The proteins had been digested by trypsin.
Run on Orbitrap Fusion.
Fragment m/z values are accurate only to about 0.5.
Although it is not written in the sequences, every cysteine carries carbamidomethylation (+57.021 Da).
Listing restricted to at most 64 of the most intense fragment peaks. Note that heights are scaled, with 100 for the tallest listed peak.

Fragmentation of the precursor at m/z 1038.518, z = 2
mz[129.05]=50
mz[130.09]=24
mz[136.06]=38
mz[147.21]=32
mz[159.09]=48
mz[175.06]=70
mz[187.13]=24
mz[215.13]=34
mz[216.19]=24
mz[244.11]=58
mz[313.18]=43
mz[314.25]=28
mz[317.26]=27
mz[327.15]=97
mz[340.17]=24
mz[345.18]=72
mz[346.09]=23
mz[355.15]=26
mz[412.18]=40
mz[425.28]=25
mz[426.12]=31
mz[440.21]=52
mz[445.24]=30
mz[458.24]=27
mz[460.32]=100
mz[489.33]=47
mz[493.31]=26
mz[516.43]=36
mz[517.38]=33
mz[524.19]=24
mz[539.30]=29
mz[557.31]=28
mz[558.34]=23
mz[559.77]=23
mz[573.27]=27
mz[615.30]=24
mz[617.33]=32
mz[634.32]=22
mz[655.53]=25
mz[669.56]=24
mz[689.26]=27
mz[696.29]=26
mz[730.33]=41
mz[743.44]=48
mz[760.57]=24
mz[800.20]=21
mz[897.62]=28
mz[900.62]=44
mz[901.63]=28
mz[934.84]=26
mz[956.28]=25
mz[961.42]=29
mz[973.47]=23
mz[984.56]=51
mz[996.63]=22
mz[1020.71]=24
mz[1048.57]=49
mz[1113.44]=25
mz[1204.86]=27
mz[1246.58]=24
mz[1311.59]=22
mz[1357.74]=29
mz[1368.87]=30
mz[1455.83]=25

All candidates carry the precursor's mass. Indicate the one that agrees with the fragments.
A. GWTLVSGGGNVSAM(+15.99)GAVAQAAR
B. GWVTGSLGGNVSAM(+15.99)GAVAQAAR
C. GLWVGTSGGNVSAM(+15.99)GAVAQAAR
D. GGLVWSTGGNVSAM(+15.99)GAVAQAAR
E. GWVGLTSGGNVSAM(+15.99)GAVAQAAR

Candidate A: GWTLVSGGGNVSAM(+15.99)GAVAQAAR. Matching the b and y ions to the spectrum gives 13 for A, 9 for B, 8 for C, 9 for D and 9 for E.

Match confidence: high
Matched peaks:
| m/z | ion |
|---|---|
| 159.09 | imm W |
| 175.06 | y1 |
| 244.11 | b2 |
| 317.26 | y3 or a3 |
| 327.15 | b3-H2O |
| 345.18 | b3 |
| 440.21 | b4-H2O |
| 445.24 | y4 |
| 458.24 | b4 |
| 516.43 | y5 |
| 539.30 | b5-H2O |
| 557.31 | b5 |
| 615.30 | y6 |
| 743.44 | y8 |
| 760.57 | y17++ |
| 961.42 | y10 |
| 1048.57 | y11 |
| 1357.74 | y15-H2O |